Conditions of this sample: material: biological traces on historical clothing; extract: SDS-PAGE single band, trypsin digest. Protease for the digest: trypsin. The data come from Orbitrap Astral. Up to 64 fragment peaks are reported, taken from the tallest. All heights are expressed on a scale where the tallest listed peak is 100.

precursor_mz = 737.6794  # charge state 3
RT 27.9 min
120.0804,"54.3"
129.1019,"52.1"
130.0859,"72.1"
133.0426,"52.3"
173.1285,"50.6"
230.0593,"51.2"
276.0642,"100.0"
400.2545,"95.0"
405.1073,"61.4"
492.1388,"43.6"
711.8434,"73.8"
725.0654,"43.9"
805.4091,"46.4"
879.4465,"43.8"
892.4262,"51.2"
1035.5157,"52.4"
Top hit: C(cam)DESIALAAM(ox)YTANHFPGVK
ID confidence: probable
Modified residues: carbamidomethylation on C1 and oxidation on M10 | Elemental formula: C96H147N25O31S2 | Mass error: +1.2 ppm | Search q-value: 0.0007 | Neutral mass: 2210.016 Da | Residues whose order the peaks leave open: C1-D2, I5-L7, A8-F16, P17-K20
Labelled peaks: b2 276.0642 | y4 400.2545 | y13^2 711.8434 | y1-17 130.0859 | b3 405.1073 | F immonium 120.0804 | a1 133.0426 | y1-18 129.1019 | b4 492.1388